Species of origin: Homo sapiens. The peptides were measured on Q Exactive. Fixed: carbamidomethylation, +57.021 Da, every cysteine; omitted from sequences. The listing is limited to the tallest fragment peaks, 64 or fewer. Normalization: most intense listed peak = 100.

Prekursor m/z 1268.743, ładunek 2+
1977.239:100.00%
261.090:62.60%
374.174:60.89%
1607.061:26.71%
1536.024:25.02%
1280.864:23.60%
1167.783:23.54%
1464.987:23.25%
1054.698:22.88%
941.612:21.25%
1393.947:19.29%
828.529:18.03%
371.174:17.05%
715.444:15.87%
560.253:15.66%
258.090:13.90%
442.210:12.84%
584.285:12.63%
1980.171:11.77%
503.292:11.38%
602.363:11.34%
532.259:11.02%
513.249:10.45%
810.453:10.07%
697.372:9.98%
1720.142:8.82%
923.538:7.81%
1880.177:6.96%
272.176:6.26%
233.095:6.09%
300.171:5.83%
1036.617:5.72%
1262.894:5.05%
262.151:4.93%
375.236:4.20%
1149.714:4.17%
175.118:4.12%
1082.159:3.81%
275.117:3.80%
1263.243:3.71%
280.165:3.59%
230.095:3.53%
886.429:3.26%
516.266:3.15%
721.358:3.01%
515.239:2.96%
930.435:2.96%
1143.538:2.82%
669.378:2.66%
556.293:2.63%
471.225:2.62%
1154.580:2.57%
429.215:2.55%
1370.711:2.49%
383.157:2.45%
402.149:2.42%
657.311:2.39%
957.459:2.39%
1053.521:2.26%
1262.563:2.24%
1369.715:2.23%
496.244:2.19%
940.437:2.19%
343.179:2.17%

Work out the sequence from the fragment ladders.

Precursor m/z 1268.743 at 2+ works out to 2535.471 Da neutral mass.

y series read C-terminus first; origin at water plus a proton (19.018):
y1 175.118: +156.100 = R
y2 262.151: +87.033 = S
y3 375.236: +113.085 = L/I
y4 503.292: +128.056 = Q
y5 602.363: +99.071 = V
y6 715.444: +113.081 = L/I
y7 828.529: +113.085 = L/I
y8 941.612: +113.083 = L/I
y9 1054.698: +113.086 = L/I
y10 1167.783: +113.085 = L/I
y11 1280.864: +113.081 = L/I
y12 1393.947: +113.083 = L/I
y13 1464.987: +71.040 = A
y14 1536.024: +71.037 = A
y15 1607.061: +71.037 = A
y16 1720.142: +113.081 = L/I
y17 1880.177: +160.035 = C(+57.02)
y18 1977.239: +97.062 = P
Gap from the last y ion to MH+: 559.24 = a gap of unknown composition

Beginning at a proton (1.007), read the b ions from the N-terminus:
b2 261.090: +260.083 = a mass that would fit E + M
b3 374.174: +113.084 = L/I
b4 560.253: +186.079 = W
b5 657.311: +97.058 = P
b 1143.538: +486.227 = a gap of unknown composition
b 1369.715: +226.177 = a gap consistent with L/I + L/I

These steps get as far as <gap 260.083>LWPCLAAALLLLLLLVQLSR, leaving the gaps open. Leu and Ile weigh the same, so both are written L.

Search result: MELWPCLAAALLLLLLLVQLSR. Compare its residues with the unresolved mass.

The gap of 260.083 is ME, calculated 260.083.
Total: 2535.468 Da calculated, 2535.471 Da from the precursor.

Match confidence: near certain, 99%
Identified fragments: y18 (1977.239), b2 (261.090), b3 (374.174), y15 (1607.061), y14 (1536.024), y11 (1280.864), y10 (1167.783), y13 (1464.987), y9 (1054.698), y8 (941.612), y12 (1393.947), y7 (828.529), int(PCL) (371.174), y6 (715.444), b4 (560.253), int(PC) (258.090), int(PCLA) (442.210), int(PCLAAA) (584.285), y4 (503.292), y5 (602.363), a4 (532.259), int(PCLAA) (513.249), y16 (1720.142), y17 (1880.177), int(LW-CO) (272.176), a2 (233.095), int(LW) (300.171), y2 (262.151), y3 (375.236), y1 (175.118), y19^2 (1082.159), int(PC-CO) (230.095), b10 (1143.538), int(ELW) (429.215), b12 iso1 (1370.711), b5 (657.311), b12 (1369.715)